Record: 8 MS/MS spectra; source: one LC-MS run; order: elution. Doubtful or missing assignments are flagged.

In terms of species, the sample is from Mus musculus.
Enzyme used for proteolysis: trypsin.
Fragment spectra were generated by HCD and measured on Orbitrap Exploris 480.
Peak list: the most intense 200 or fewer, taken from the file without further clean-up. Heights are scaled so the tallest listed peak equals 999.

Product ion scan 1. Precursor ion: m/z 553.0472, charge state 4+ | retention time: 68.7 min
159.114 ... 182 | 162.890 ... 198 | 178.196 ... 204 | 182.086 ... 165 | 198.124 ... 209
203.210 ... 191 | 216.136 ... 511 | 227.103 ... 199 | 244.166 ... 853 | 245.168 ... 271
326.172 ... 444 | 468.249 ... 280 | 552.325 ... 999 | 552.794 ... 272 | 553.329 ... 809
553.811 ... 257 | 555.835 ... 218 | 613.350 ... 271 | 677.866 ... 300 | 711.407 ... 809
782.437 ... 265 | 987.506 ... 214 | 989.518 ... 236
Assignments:
  244.166 y2+ +PK
  711.407 y7+
  782.437 y8+ +A
  555.835 y11++ +LSK
  613.350 y12++ +D
  677.866 y13++ +E
  216.136 b2+ +SK
  198.124 b2-H2O+
  326.172 b6-H2O++
  468.249 PPSSV internal
  245.168 y2+ iso1
Assignment: SKPLDQSVEDLSKAPPSSVPK - 0.90
Formula: C96H161N25O34
Precursor mass error: -1.8 ppm
Backbone bonds with an ion: 7 of 20
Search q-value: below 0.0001
From protein: Formin-like protein 1 (Fmnl1, Q9JL26)
Position in protein: 178-198

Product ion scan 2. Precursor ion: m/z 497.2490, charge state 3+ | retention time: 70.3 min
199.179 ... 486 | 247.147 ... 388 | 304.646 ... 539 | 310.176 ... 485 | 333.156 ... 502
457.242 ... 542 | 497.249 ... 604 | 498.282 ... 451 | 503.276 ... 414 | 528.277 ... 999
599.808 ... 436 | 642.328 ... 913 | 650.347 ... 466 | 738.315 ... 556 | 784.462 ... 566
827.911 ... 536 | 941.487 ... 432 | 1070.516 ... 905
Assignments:
  528.277 y4+
  457.242 y8++
  247.147 b2+ +FV
  497.249 precursor+++
Assignment: FVSQDTGNLYFAK - 0.90
Formula: C69H100N16O21
Precursor mass error: +0.2 ppm
Backbone bonds with an ion: 3 of 12
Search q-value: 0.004
From protein: Contactin-6 (Cntn6, Q9JMB8)
Position in protein: 173-185

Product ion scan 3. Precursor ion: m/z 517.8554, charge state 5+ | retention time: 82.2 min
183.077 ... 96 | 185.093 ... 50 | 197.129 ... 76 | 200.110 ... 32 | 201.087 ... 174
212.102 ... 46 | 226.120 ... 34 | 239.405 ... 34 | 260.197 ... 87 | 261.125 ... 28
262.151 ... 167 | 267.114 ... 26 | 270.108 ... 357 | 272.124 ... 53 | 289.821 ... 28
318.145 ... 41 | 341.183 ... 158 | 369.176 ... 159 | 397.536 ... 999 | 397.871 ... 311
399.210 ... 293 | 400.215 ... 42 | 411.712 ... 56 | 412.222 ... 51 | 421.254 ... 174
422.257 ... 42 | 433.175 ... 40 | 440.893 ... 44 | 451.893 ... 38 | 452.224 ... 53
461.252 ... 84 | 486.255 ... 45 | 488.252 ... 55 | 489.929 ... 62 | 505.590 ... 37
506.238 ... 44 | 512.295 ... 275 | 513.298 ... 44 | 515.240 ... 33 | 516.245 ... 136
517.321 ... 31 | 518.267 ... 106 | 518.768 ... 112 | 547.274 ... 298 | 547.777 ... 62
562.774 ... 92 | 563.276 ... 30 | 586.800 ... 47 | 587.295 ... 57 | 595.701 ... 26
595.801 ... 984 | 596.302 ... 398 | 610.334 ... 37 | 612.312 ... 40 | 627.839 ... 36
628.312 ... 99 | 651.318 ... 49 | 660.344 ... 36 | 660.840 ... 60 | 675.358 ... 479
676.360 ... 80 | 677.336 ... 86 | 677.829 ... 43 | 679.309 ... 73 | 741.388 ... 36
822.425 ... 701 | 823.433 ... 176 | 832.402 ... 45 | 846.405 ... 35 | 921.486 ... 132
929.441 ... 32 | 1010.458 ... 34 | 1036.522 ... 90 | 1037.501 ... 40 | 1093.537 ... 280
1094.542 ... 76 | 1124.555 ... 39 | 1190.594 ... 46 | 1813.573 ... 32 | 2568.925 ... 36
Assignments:
  262.151 y2+ +SR
  399.210 y3+ +H
  200.110 y3++
  512.295 y4+ +L
  486.255 y9++
  1037.501 b20++
  506.238 y10-NH3++
  846.405 y16-NH3++
  400.215 y3+ iso1
  513.298 y4+ iso1
Assignment: YLLEGTAETHELAEGSSADVLHSR - 0.60

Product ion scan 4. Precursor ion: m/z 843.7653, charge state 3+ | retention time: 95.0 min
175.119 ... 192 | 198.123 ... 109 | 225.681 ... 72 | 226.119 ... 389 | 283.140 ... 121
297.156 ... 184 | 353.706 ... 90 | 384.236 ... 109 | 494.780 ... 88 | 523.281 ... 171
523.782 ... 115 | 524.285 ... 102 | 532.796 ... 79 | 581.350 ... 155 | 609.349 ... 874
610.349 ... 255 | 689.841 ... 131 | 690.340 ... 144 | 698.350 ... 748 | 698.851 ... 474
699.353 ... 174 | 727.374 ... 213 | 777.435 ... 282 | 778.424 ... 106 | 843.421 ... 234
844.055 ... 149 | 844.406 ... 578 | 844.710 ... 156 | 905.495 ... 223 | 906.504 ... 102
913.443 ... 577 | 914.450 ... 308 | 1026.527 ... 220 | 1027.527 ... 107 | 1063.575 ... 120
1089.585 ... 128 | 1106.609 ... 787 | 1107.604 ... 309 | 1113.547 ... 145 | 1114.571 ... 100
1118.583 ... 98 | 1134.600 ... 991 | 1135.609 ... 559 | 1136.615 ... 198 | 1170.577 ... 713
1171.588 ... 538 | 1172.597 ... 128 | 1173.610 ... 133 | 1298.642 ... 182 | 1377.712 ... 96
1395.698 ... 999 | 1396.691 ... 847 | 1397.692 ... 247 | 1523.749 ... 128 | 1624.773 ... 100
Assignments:
  175.119 y1+ +R
  226.119 y3++ +FE
  727.374 y5+ +YL
  913.443 y7+ +GE
  1026.527 y8+ +L
  1113.547 y9+ +S
  1170.577 y10+ +G
  1298.642 y11+ +Q
  1395.698 y12+ +P
  698.350 y12++
  1523.749 y14+ +GA
  384.236 b4+
  609.349 b6+ +PQ
  353.706 b7++ +P
  777.435 b8+ +A
  905.495 b9+ +Q
  1063.575 b11+ +TG
  1134.600 b12+ +A
  689.841 y12-NH3++
  523.281 b11-H2O++
  581.350 a6+
  1106.609 a12+
  283.140 GPQ internal
  297.156 QPA internal
  523.782 b11-H2O++ iso1
  524.285 b11-H2O++ iso2
  610.349 b6+ iso1
  690.340 y12-NH3++ iso1
  698.851 y12++ iso1
  699.353 y12++ iso2
  906.504 b9+ iso1
  914.450 y7+ iso1
  1027.527 y8+ iso1
  1107.604 a12+ iso1
  1135.609 b12+ iso1
  1136.615 b12+ iso2
  1171.588 y10+ iso1
  1172.597 y10+ iso2
  1173.610 y10+ iso3
  1396.691 y12+ iso1
  1397.692 y12+ iso2
Assignment: RVAGPQPAQTGAPQGSLGEYLFER - 0.99
Formula: C111H173N33O35
Precursor mass error: -1.2 ppm
Backbone bonds with an ion: 16 of 23
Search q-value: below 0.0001

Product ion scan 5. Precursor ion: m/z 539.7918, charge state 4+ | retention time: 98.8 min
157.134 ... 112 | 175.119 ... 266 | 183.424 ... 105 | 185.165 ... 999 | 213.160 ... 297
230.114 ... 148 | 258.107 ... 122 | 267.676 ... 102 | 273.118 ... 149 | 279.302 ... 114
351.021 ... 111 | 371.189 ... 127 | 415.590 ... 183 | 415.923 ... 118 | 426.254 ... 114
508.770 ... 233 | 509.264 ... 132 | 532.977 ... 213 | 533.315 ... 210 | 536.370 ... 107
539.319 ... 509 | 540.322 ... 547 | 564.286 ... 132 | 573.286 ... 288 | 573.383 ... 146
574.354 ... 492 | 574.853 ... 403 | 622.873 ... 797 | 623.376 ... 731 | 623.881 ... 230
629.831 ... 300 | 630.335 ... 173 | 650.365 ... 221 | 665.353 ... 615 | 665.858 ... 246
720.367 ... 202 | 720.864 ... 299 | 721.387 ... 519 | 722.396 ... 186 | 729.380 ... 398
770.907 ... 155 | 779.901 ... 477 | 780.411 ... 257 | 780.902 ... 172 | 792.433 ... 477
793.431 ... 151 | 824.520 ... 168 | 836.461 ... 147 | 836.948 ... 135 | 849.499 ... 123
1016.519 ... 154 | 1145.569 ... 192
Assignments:
  175.119 y1+ +R
  650.365 y5+
  721.387 y6+ +A
  792.433 y7+ +A
  1016.519 y9+ +SH
  508.770 y9++
  1145.569 y10+ +E
  573.286 y10++
  629.831 y11++ +L
  665.353 y12++ +A
  729.380 y13++ +Q
  779.901 y14++ +T
  213.160 b2+ +LV
  564.286 y10-H2O++
  720.367 y13-H2O++
  720.864 y13-NH3++
  770.907 y14-H2O++
  185.165 a2+
  230.114 TQ internal
  273.118 GSQ internal
  630.335 y11++ iso1
  665.858 y12++ iso1
  722.396 y6+ iso1
  793.431 y7+ iso1
Assignment: LVGSQLTQALESHAAAFKER - 0.99
Formula: C94H154N28O30
Precursor mass error: -0.2 ppm
Backbone bonds with an ion: 11 of 19
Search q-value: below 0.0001
From protein: Mannosyl-oligosaccharide glucosidase (Mogs, Q80UM7)
Position in protein: 349-368

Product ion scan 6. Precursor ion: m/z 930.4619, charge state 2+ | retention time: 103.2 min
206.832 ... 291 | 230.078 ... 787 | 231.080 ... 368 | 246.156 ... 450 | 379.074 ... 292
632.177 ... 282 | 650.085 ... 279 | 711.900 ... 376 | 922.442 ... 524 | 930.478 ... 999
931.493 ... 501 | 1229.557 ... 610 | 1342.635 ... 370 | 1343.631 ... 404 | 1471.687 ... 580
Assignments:
  246.156 y2+ +AR
  1229.557 y10+
  1342.635 y11+ +L
  1471.687 y12+ +E
  1343.631 y11+ iso1
Assignment: IFKELNSYEDFLDAR - 0.90
Formula: C85H126N20O27
Precursor mass error: -0.5 ppm
Backbone bonds with an ion: 4 of 14
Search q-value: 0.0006
From protein: Leucyl-cystinyl aminopeptidase (Lnpep, Q8C129)
Position in protein: 501-515

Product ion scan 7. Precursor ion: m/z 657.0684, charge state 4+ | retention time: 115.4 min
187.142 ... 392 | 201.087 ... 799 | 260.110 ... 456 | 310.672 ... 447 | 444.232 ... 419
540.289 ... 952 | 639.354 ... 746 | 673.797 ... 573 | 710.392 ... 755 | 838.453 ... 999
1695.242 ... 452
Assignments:
  540.289 y4+
  639.354 y5+ +V
  710.392 y6+ +A
  838.453 y7+ +Q
  201.087 b2+ +AE
Assignment: AESDVERNEWMQALQQAVVEHR - 0.60

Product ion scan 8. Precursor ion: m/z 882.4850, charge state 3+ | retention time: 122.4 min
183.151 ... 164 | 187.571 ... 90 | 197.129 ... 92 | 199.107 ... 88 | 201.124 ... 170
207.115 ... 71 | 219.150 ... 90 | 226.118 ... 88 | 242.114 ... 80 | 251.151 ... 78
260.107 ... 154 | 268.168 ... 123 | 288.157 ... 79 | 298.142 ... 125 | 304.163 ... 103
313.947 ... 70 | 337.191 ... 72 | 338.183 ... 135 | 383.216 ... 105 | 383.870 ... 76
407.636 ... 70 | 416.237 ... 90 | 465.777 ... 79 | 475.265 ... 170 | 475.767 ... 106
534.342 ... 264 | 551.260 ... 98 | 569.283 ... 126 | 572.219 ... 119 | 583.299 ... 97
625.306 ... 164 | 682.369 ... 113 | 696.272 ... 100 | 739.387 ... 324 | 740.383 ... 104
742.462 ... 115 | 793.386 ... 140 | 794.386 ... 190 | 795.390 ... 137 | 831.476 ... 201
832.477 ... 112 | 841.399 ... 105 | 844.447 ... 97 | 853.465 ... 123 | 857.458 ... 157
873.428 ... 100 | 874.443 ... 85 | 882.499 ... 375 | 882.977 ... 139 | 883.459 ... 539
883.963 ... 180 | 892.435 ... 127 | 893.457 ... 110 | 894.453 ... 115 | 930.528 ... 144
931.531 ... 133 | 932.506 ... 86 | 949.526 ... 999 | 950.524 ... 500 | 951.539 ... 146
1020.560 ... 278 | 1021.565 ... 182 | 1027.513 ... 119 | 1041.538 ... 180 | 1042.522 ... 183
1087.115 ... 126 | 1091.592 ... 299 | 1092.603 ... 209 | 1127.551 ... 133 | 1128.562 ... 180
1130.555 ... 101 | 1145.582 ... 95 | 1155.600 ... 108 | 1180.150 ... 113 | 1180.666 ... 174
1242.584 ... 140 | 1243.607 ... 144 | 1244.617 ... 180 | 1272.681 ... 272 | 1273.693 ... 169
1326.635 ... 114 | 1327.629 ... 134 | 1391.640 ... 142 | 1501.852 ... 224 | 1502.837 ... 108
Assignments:
  383.216 y3+ +AHR
  569.283 y5+ +AD
  682.369 y6+ +L
  739.387 y7+ +G
  949.526 y9+ +PL
  475.265 y9++
  1020.560 y10+ +A
  1091.592 y11+ +A
  1501.852 y15+
  201.124 b2+ +SL
  288.157 b3+ +S
  932.506 y9-NH3+
  242.114 SPG internal
  268.168 PGL internal
  475.767 y9++ iso1
  950.524 y9+ iso1
  1021.565 y10+ iso1
  1092.603 y11+ iso1
Assignment: SLSPGLLGYQQPSLLAAPLGLADAHR - 0.90
Formula: C119H193N33O35
Precursor mass error: -0.2 ppm
Backbone bonds with an ion: 10 of 25
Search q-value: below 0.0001